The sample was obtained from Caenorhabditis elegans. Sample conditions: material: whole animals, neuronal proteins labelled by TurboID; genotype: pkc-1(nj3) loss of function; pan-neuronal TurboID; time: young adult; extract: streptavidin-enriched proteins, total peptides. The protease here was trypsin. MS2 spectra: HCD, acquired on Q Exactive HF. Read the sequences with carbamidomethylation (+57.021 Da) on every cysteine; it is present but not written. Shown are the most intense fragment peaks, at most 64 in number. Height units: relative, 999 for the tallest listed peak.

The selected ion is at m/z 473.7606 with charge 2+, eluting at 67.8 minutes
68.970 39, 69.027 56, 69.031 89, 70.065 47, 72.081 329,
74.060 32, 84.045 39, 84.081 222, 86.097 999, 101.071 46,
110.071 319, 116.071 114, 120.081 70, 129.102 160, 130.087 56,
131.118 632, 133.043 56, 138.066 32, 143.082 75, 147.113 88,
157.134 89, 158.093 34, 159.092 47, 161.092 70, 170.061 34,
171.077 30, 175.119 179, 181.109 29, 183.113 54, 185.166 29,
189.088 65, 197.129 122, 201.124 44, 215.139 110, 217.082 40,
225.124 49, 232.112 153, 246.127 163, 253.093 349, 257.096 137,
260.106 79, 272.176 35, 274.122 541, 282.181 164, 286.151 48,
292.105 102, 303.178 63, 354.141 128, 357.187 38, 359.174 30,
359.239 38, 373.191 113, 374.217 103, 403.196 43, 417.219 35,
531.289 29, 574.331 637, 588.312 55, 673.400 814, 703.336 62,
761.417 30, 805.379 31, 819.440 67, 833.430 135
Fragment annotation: y1 +R = 175.12, y3 +GA = 303.18, y4 +A = 374.22, y6 +VT = 574.33, y7 +V = 673.40, y8 +C = 833.43, y8^2 = 417.22, b2 +LC = 274.12, b3 +V = 373.19, y1-NH3 = 158.09, y3-NH3 = 286.15, y4-NH3 = 357.19, a2 = 246.13, internal VT-H2O = 183.11, internal VT = 201.12, internal CV-CO = 232.11, internal CV = 260.11, internal CVV = 359.17, V immonium = 72.08, T immonium = 74.06, L/I immonium = 86.10, C(cam) immonium = 133.04
Rank 1: LCVVTAGAR, 99%
Modified residues: only the fixed ones
Error: +0.1 ppm
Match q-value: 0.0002
Species: Caenorhabditis elegans
Measured neutral mass: 945.507 Da